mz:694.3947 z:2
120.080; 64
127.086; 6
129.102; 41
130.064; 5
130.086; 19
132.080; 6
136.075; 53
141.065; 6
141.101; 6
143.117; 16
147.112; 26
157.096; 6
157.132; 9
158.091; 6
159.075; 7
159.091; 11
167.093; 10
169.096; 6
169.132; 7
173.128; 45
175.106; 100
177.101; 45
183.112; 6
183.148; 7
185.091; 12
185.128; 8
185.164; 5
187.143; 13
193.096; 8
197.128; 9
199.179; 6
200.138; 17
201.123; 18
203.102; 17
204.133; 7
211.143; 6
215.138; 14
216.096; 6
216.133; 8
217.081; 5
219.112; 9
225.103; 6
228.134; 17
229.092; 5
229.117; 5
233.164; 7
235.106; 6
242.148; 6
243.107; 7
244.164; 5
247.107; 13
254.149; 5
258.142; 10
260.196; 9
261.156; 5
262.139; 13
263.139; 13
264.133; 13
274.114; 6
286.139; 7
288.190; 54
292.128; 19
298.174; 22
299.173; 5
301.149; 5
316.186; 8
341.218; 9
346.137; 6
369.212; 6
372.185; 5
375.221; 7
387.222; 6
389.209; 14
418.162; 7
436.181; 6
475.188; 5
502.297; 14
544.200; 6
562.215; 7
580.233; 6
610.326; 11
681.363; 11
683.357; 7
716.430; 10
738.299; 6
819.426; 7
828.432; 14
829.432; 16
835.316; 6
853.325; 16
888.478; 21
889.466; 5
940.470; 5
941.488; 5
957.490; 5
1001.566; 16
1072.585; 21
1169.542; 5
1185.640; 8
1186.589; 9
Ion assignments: 147.11 y1 +K, 389.21 y3 +NQ, 502.30 y4 +L, 716.43 y6 +TI, 888.48 y7 +D[+57.0215], 1001.57 y8 +I, 1072.59 y9 +A, 203.10 b2 +TT, 316.19 b3 +I, 387.22 b4 +A, 129.10 y1-18, 130.09 y1-17, 258.14 y2-17, 372.19 y3-17, 185.09 b2-18, 298.17 b3-18, 369.21 b4-18, 175.11 a2, 288.19 a3, 341.22 internal ILN
Assignment: TTIAID[+57.0215]TILNQK
Estimated confidence: 90%
PTMs: carbamidomethylation on D6
Calculated monoisotopic mass: 1386.7718 Da
Intensity explained: 34%
Cleavages seen: 8 of 11
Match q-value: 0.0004
Observed mass: 1386.775 Da
Stretches of unproven order: T7-I8, N10-Q11

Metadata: The origin of the sample is Arabidopsis thaliana. Experimental condition: material: anthers; time: flower stage 12-15; extract: immunoprecipitate. The protease used was trypsin. Acquired on LTQ with HCD.